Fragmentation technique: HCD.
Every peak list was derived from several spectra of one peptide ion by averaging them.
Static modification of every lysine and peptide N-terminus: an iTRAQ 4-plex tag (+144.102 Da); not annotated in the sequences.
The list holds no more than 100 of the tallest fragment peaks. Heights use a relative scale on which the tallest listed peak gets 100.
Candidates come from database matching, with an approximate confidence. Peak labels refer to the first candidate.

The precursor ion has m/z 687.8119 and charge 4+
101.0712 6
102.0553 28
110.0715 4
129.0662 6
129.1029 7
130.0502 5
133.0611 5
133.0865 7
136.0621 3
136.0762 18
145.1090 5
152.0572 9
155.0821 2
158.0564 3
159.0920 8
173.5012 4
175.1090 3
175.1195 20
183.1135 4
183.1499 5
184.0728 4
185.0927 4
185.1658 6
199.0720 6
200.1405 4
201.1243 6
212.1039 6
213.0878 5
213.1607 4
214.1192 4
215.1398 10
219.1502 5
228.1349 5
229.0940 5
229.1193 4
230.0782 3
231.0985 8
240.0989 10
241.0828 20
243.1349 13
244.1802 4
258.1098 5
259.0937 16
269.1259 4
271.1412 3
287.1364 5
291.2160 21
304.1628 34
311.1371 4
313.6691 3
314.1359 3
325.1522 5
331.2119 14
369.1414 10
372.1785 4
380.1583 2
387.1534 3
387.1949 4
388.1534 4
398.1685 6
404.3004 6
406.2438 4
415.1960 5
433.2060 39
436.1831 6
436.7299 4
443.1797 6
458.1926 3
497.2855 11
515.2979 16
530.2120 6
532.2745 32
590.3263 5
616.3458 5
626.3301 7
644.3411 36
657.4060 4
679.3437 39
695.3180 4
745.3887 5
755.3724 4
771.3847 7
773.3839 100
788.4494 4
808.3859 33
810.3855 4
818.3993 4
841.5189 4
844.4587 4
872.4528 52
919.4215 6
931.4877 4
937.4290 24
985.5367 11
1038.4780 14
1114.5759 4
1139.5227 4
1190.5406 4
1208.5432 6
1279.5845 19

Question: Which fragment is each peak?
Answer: 101.0712 imm. Q, 102.0553 imm. E, 145.1090 intact tag, 175.1195 y1, 185.0927 int(SP), 185.1658 int(VI-CO), 201.1243 int(EV-CO), 213.0878 int(TE-H2O), 213.1607 int(VI), 215.1398 int(IE-CO), 229.1193 int(EV), 231.0985 int(TE), 240.0989 int(EQ-H2O), 241.0828 int(EE-H2O), 243.1349 int(IE), 244.1802 b1, 258.1098 int(EQ), 259.0937 int(EE), 287.1364 y2-NH3, 304.1628 y2, 314.1359 int(PSE), 331.2119 b2, 369.1414 int(EEQ-H2O), 372.1785 int(IEE), 387.1534 int(EEQ), 415.1960 y3-H2O, 433.2060 y3, 443.1797 int(PSEE), 458.1926 int(EEQA), 497.2855 b4-H2O, 515.2979 b4, 532.2745 y4, 616.3458 a5, 626.3301 b5-H2O, 644.3411 b5, 679.3437 y5, 745.3887 a6, 755.3724 b6-H2O, 773.3839 b6, 808.3859 y6, 844.4587 a7, 872.4528 b7, 919.4215 y7-H2O, 937.4290 y7, 985.5367 b8, 1038.4780 y8, 1114.5759 b9, 1139.5227 y9, 1208.5432 y10-H3PO4, 1279.5845 y11-H3PO4

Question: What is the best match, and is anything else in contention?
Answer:
#1 VSPSEEVIEEQAS[+79.9663]TTEEFVEER (confidence 0.95)